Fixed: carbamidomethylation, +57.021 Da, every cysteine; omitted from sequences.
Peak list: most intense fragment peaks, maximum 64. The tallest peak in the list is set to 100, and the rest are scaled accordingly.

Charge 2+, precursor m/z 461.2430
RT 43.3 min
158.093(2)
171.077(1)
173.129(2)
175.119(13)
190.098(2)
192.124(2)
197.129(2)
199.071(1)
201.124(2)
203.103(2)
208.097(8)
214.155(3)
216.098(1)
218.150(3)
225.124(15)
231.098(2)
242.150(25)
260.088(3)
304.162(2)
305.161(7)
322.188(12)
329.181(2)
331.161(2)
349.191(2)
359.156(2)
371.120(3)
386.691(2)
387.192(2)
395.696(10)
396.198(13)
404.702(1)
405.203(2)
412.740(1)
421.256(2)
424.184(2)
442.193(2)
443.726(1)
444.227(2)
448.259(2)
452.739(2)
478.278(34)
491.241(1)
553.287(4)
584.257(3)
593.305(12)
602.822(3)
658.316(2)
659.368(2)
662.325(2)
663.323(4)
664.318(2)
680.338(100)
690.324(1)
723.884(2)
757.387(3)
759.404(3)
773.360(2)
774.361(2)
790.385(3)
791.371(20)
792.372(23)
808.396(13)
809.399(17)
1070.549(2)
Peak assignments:
mz,ion
158.093,y1-NH3
175.119,y1
214.155,a2
216.098,internal QS
225.124,b2-NH3
242.150,b2
260.088,internal SDG
305.161,y2-NH3
322.188,y2
329.181,b3
359.156,internal SDGV
395.696,y7-H2O^2+
404.702,y7^2+
421.256,y3
478.278,y4
593.305,y5
662.325,y6-H2O
680.338,y6
790.385,y7-H2O
791.371,y7-NH3
808.396,y7
Interpretation: LQSDGVFR
Est. probability: 99%
Lower-ranked matches: none found
Mods: none; Elemental formula: C40H64N12O13; Calculated mass: 920.4716 Da; Mass error: -0.1 ppm; Cleavages seen: 7 of 7; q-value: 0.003; From protein: Photosystem II CP47 reaction center protein (psbB, P37255); Location: 437-444; Neutral mass: 920.471 Da; Cleavage: one end was not made by the enzyme

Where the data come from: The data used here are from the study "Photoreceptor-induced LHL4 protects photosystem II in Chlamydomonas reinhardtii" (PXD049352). Material from Chlamydomonas reinhardtii was analysed. Enzyme: trypsin. Recorded on Orbitrap Exploris 480.